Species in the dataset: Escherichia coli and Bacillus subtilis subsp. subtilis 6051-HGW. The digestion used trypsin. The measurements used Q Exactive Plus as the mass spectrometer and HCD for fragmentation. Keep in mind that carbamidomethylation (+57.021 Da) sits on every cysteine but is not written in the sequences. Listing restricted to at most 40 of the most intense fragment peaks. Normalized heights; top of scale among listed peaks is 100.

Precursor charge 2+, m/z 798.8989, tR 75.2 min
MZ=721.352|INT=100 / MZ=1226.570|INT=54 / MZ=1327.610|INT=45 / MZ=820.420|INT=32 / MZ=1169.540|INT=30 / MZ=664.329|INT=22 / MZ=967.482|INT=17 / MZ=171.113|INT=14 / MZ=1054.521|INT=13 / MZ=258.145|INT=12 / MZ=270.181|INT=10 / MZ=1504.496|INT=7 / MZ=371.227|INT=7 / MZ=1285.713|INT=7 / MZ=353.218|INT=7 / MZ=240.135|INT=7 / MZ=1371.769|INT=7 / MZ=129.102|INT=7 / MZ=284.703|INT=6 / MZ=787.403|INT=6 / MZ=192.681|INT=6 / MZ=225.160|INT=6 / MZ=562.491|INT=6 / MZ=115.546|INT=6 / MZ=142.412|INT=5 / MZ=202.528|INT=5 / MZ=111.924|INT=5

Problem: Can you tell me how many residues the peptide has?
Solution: It contains 15 residues.

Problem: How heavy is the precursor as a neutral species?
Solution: 1595.783 Da, from (m/z − 1.00728) × 2.

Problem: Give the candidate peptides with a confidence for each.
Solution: LGVTGN[+0.9840]SFVGPQYEK (prob. 99%)

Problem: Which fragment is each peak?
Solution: [(129.102, "y1-H2O"), (171.113, "b2"), (258.145, "y2-H2O"), (270.181, "b3"), (353.218, "b4-H2O"), (371.227, "b4"), (664.329, "y5"), (721.352, "y6"), (820.420, "y7"), (967.482, "y8"), (1054.521, "y9"), (1169.540, "y10"), (1226.570, "y11"), (1327.610, "y12")]

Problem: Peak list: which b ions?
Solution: b2, b3 and b4.

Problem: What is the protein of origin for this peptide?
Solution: Homoserine dehydrogenase (hom, P19582, Bacillus subtilis), residues 323 to 337.